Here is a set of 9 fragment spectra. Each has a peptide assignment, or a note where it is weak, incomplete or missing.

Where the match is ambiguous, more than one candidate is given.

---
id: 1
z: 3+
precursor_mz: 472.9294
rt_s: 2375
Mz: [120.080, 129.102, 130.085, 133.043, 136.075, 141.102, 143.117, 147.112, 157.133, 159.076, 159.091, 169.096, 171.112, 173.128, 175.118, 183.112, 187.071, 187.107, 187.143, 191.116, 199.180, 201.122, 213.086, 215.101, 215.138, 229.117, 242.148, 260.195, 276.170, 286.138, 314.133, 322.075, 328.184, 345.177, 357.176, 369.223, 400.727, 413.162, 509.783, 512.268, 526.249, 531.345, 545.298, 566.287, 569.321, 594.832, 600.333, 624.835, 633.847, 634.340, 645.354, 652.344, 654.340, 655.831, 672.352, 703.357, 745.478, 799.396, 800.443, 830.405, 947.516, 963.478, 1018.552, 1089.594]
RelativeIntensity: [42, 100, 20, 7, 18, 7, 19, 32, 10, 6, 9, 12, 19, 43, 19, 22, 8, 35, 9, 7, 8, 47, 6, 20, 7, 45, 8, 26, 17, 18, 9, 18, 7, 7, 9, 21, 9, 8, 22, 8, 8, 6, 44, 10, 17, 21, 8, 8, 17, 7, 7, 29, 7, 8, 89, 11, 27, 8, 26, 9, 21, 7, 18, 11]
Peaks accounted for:
  120.08 Imm-F
  129.10 y1-H2O
  130.09 y1-NH3
  143.12 int VA-CO
  147.11 y1
  171.11 int VA
  187.11 int DV-CO
  201.12 a2
  215.10 int DV
  229.12 b2
  242.15 int VAA
  260.20 y2
  276.17 int FK
  286.14 int DVA
  328.18 b3
  357.18 int DVAA
  400.73 y6(2+)
  413.16 int PE(+57.02)E
  509.78 y8(2+)
  526.25 int PE(+57.02)EL
  545.30 y9(2+)
  594.83 y10(2+)
  652.34 y11(2+)
  654.34 y5-H2O
  672.35 y5
  800.44 y6
  947.52 y7
  1018.55 y8
  1089.59 y9
Peptide: LDVAAFKPE(+57.02)ELK - very low, 35%; else LDVAAFKPEE(+57.02)LK - very low, 35%

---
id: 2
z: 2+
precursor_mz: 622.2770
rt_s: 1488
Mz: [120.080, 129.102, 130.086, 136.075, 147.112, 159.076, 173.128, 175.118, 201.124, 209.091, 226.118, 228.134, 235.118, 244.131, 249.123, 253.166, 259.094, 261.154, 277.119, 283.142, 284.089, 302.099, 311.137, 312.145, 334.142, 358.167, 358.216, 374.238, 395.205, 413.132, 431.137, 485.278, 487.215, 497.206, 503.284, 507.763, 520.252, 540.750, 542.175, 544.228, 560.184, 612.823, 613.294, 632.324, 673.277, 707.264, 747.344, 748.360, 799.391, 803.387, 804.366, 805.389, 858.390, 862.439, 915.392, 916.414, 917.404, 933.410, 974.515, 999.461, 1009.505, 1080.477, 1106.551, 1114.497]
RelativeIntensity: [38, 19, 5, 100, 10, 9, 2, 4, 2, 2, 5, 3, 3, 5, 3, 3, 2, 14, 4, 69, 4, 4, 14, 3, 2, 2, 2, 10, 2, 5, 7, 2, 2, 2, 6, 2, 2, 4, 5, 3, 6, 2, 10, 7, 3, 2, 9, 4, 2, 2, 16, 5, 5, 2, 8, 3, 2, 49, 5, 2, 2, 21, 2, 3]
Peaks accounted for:
  120.08 Imm-F
  129.10 y1-H2O
  130.09 y1-NH3
  136.08 Imm-Y
  147.11 y1
  228.13 int LN
  244.13 y2-NH3
  261.15 y2
  283.14 a2
  284.09 int E(+57.02)D-H2O
  302.10 int E(+57.02)D
  311.14 b2
  374.24 y3
  431.14 int E(+57.02)DE
  485.28 y4-H2O
  497.21 b3
  503.28 y4
  540.75 y8(2+)
  560.18 int E(+57.02)DEE
  632.32 y5
  747.34 y6
  915.39 y7-H2O
  933.41 y7
  1080.48 y8
Peptide: YFE(+57.02)DEELNK - low, 40%; else YFED(+57.02)EELNK - very low, 35%

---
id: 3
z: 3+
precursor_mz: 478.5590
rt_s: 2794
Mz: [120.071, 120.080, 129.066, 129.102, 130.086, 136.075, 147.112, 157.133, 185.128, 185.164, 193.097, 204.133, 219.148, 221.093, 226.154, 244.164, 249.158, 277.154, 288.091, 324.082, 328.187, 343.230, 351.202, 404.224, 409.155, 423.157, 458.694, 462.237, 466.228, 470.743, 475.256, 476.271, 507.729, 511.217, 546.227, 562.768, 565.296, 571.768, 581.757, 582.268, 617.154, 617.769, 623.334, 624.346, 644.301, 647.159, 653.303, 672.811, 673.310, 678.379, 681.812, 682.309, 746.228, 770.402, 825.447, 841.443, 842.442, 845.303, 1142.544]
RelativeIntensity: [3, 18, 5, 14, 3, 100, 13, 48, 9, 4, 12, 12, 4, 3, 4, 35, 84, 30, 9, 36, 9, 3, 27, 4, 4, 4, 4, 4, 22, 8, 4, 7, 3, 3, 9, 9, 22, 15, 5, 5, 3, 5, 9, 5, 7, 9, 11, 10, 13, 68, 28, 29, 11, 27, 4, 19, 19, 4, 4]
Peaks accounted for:
  120.08 Imm-F
  129.07 b2
  129.10 y1-H2O
  130.09 y1-NH3
  136.08 Imm-Y
  147.11 y1
  226.15 y2-H2O
  244.16 y2
  343.23 y3
  470.74 y8(2+)
  562.77 y10-H2O(2+)
  571.77 y10(2+)
  644.30 y11-H2O(2+)
  647.16 b6
  653.30 y11(2+)
  672.81 y12-H2O(2+)
  673.31 y12-NH3(2+)
  681.81 y12(2+)
  682.31 y12(2+) iso1
  746.23 b7
  845.30 b8
  1142.54 y10
Peptide: AGYSDDVVVFVPK plus a calcium ion in place of two protons (+37.947 Da), site not determined - fairly high, 90%

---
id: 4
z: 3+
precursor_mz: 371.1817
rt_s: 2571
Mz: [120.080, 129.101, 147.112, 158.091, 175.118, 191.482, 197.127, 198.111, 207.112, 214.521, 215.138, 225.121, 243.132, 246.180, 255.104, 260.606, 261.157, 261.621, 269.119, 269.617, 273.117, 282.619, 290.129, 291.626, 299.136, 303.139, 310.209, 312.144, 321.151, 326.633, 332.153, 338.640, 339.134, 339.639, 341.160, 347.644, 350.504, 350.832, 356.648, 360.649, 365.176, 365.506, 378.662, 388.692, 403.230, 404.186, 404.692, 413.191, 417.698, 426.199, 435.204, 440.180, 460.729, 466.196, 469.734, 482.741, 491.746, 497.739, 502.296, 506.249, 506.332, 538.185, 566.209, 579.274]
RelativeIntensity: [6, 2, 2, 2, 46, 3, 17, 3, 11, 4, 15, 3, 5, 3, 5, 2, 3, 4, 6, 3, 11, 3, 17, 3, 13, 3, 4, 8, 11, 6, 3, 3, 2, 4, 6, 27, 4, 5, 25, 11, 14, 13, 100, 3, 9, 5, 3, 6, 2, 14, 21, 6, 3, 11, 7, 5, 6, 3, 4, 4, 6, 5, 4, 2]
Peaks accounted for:
  158.09 y1-NH3
  175.12 y1
  215.14 a2
  225.12 b2-H2O
  243.13 b2
  273.12 y2-NH3
  365.18 prec-H2O(3+)
  365.51 prec-NH3(3+)
  378.66 y6(2+)
  403.23 y3
  426.20 y7-H2O(2+)
  435.20 y7(2+)
  482.74 y8-H2O(2+)
  491.75 y8(2+)
  502.30 y4
Peptide: ELIDTVLDR and a calcium ion in place of two protons (+37.947 Da), position not fixed by the fragments - fairly high, 90%

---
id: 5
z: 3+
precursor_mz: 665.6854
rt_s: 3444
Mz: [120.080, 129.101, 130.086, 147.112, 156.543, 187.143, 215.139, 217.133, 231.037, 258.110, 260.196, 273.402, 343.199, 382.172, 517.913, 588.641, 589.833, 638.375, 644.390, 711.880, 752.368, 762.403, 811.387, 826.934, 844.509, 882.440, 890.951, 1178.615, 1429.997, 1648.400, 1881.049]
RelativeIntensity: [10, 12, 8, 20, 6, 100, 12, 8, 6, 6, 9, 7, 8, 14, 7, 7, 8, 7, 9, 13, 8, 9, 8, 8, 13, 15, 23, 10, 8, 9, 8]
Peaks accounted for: no ion series assigned
Peptide: none found

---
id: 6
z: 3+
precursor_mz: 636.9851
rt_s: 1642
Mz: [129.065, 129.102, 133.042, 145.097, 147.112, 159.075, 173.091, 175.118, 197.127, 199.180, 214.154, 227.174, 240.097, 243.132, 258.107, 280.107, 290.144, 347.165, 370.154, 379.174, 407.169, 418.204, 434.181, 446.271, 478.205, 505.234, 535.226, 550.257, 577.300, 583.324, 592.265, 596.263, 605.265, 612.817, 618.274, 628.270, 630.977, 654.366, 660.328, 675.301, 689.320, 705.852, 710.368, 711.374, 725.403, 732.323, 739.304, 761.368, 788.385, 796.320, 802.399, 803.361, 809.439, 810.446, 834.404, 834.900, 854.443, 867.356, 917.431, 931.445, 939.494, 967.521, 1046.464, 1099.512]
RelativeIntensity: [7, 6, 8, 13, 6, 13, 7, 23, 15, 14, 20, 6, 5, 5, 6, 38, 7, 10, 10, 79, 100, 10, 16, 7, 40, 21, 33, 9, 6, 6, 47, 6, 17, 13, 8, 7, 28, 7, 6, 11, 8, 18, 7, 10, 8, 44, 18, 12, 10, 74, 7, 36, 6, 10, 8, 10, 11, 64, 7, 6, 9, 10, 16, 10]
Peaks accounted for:
  175.12 y1
  214.15 a2
  446.27 y4
  577.30 y10(2+)
  583.32 y5
  612.82 y11(2+)
  630.98 prec-H2O(3+)
  654.37 y6
  705.85 y13(2+)
  725.40 y7
  761.37 y14-NH3(2+)
  834.40 y15(2+)
  834.90 y15(2+) iso1
  854.44 y8
  967.52 y9
Peptide: QIEQGEAE(+57.02)LEAAHTVAR - medium, 75%

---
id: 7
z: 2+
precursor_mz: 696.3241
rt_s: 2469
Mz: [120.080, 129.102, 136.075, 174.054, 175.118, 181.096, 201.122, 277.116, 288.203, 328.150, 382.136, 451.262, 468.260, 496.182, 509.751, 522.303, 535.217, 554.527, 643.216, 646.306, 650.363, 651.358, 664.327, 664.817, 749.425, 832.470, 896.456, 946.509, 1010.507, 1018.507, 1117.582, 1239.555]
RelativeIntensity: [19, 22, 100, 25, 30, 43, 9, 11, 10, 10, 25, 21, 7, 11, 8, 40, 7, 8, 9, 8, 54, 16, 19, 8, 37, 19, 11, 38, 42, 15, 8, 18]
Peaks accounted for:
  136.08 Imm-Y
  175.12 y1
  288.20 y2
  382.14 b2
  451.26 y3
  496.18 b3
  522.30 y4
  643.22 b4
  650.36 y5
  664.33 prec-CH4SO(2+)
  749.43 y6
  832.47 y7-CH4SO
  896.46 y7
  946.51 y8-CH4SO
  1010.51 y8
Peptide: YW(+31.99)NM(+15.99)VQAYLR - fairly high, 90%
Molecular formula: C63H90N16O18S; Mass error: -0.2 ppm; Explained intensity: 66%

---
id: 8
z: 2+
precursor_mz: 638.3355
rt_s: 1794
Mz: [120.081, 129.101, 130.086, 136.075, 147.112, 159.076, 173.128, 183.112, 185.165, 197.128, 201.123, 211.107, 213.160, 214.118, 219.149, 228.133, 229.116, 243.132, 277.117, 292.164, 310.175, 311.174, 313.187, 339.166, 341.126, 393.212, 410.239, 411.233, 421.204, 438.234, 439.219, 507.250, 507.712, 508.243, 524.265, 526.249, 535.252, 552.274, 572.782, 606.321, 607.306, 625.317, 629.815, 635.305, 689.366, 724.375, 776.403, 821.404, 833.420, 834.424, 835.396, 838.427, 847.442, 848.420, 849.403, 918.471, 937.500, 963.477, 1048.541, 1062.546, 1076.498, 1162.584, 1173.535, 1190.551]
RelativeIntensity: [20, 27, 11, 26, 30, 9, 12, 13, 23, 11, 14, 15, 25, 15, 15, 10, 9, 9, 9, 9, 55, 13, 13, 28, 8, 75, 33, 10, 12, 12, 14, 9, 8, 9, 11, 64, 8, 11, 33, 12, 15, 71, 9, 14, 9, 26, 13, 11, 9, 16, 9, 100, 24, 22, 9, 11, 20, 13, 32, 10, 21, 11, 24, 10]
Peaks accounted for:
  129.10 y1-H2O
  130.09 y1-NH3
  136.08 Imm-Y
  147.11 y1
  211.11 b2-NH3
  214.12 int VN
  228.13 b2
  292.16 y2-H2O
  310.18 y2
  311.17 a3
  313.19 int VNV
  339.17 b3
  410.24 a4
  421.20 b4-NH3
  438.23 b4
  439.22 y3
  508.24 y4-H2O
  526.25 y4
  535.25 b5-NH3
  552.27 b5
  572.78 y10-H2O(2+)
  607.31 y5-H2O
  625.32 y5
  629.82 prec-NH3(2+)
  724.38 y6
  821.40 y7-NH3
  838.43 y7
  937.50 y8
  1048.54 y9
  1162.58 y10
Peptide: LNQ(-17.03)VNVVSEYK - low, 60%; else LN(-17.03)QVNVVSEYK - very low, 10%

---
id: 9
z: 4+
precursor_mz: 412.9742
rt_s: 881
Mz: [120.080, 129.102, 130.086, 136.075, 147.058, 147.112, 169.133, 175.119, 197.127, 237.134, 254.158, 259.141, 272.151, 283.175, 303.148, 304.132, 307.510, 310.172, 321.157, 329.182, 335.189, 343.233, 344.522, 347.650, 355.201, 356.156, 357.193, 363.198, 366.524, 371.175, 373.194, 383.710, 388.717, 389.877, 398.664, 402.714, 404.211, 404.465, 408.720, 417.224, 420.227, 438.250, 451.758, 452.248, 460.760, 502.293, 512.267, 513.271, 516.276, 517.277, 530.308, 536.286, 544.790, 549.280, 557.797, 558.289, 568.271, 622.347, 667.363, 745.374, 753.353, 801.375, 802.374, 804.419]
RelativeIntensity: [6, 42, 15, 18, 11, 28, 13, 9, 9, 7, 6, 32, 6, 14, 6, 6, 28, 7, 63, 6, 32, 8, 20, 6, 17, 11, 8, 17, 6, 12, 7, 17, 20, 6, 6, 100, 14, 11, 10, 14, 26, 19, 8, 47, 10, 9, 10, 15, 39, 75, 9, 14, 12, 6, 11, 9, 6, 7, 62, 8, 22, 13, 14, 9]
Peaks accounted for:
  129.10 y1-H2O
  130.09 y1-NH3
  136.08 Imm-Y
  147.11 y1
  169.13 int PV-CO
  197.13 int PV
  237.13 b2-NH3
  254.16 b2
  259.14 y4(2+)
  303.15 y2-H2O
  304.13 y2-NH3
  321.16 y2
  329.18 int VQT
  344.52 b8(3+)
  371.18 int PVC(+71.04)
  402.71 b6(2+)
  408.72 prec-NH3(4+)
  417.22 b3
  420.23 y3
  452.25 b7(2+)
  513.27 b4-NH3
  516.28 b8(2+)
  517.28 y4
  530.31 b4
  557.80 b9-H2O(2+)
  558.29 b9-NH3(2+)
  667.36 b5
  804.42 b6
Peptide: RPYIHHVQTPVC(+71.04)K - fairly high, 90%
Molecular formula: C74H117N23O18S; Mass error: +0.6 ppm; Explained intensity: 63%

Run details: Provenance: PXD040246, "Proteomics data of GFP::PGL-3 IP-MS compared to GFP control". The sample comes from Caenorhabditis elegans. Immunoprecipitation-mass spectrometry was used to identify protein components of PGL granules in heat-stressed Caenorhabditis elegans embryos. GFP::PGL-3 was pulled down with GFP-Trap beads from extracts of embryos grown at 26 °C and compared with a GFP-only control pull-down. Sample details: material: embryos; treatment: heat stress (26 °C); extract: GFP-Trap immunoprecipitation. The digesting enzyme was trypsin. Mass spectrometer: Orbitrap Exploris 480. Fragmentation method: HCD.